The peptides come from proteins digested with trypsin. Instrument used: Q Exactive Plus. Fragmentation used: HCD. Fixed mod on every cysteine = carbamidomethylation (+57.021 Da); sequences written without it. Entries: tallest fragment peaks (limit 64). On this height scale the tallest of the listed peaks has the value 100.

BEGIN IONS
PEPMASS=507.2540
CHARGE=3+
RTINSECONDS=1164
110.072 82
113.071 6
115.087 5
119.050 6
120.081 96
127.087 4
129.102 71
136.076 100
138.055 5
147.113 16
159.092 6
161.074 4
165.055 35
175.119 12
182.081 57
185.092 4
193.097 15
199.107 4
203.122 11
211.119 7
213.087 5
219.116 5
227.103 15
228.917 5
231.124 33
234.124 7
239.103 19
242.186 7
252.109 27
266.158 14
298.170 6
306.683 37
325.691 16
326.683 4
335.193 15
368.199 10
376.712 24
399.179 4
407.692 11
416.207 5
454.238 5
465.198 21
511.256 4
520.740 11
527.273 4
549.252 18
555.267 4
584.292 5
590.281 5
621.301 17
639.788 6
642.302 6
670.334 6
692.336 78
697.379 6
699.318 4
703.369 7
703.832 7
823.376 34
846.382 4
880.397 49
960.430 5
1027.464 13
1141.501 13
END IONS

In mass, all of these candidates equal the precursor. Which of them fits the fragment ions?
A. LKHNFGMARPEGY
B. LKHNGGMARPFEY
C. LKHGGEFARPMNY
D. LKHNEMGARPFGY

A (LKHNFGMARPEGY).

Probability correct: 99%
Marked peaks: 110.072: imm(H), 120.081: imm(F), 136.076: imm(Y), 182.081: y1+, 199.107: int PE-CO, 227.103: int PE, 239.103: y2+, 242.186: b2+, 252.109: int HN, 399.179: int HNF, 416.207: int GMAR, 454.238: int ARPE, 465.198: y4+, 527.273: int KHNF, 621.301: y5+, 639.788: y11++, 692.336: y6+, 697.379: b6+, 703.832: y12++, 823.376: y7+, 880.397: y8+, 1027.464: y9+, 1141.501: y10+